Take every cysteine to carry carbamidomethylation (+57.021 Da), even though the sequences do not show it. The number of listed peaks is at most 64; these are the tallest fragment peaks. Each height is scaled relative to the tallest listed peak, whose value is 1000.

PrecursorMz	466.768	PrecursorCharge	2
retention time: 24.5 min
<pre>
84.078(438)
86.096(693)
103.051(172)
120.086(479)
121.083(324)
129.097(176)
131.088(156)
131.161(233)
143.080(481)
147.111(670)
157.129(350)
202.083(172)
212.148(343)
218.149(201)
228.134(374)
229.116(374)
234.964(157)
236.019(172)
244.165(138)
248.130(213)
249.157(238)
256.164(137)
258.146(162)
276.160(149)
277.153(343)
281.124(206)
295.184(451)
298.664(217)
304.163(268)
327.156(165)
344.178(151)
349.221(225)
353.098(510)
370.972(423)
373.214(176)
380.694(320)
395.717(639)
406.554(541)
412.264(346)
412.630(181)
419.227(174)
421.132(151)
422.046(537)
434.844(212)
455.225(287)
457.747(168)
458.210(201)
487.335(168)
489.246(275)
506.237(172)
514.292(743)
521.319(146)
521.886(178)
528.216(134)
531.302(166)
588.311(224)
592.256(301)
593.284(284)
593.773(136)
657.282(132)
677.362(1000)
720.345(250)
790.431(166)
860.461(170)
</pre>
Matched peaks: y1 +K 147.111, y2 +A 218.149, y6 514.292, y7 +Y 677.362, y8 +L 790.431, y8++ 395.717, b2 +AA 143.080, b3 +L 256.164, b4 +Y 419.227, prec-H2O++ 457.747, imm(L/I) 86.096
Assignment: AALYGPAAAK
ID confidence: probable, 90%
PTMs: none | Molecular formula: C43H69N11O12 | Calculated mass: 931.5127 Da | Share of listed intensity explained: 27% | Bonds covered: 5 of 9 | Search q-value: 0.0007 | Observed mass: 931.521 Da | Order not fixed by the main ion series: G5-A8

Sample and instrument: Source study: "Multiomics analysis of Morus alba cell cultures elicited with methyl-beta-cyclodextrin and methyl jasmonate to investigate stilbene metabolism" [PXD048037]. The sample analysed here came from Morus alba. Sample conditions: material: suspension culture cells; extract: total protein, phenol extraction, tryptic digest; time: 24 h. Digestion enzyme: trypsin. Precursors were fragmented using CID; instrument: 6550 iFunnel Q-TOF LC/MS.